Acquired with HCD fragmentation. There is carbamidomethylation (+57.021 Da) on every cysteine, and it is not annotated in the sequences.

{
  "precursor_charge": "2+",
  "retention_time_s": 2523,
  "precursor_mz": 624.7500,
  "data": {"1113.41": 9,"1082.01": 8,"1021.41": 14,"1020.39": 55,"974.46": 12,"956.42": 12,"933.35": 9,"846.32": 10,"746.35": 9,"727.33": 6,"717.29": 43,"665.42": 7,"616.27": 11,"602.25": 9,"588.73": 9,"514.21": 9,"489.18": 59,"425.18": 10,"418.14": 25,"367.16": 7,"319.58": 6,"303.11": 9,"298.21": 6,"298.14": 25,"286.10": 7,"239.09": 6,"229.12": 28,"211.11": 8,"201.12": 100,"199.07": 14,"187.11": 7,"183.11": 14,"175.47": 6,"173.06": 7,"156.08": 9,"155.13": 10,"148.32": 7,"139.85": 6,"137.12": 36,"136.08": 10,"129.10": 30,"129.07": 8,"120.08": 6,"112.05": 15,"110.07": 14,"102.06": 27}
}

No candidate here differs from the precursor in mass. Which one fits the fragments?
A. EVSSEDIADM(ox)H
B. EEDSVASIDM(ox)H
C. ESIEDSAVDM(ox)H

A, namely EVSSEDIADM(ox)H. Matches (b and y ions) = 10 for A, 3 for B and 3 for C.

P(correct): 90%
Fragment matches: 156.08 = y1, 303.11 = y2, 418.14 = y3, 489.18 = y4, 602.25 = y5, 717.29 = y6, 846.32 = y7, 933.35 = y8, 1020.39 = y9, 229.12 = b2, 425.18 = y4-CH4SO, 211.11 = b2-H2O, 298.14 = b3-H2O, 514.21 = b5-H2O, 102.06 = a1, 201.12 = a2, 187.11 = internal VS, 110.07 = imm. H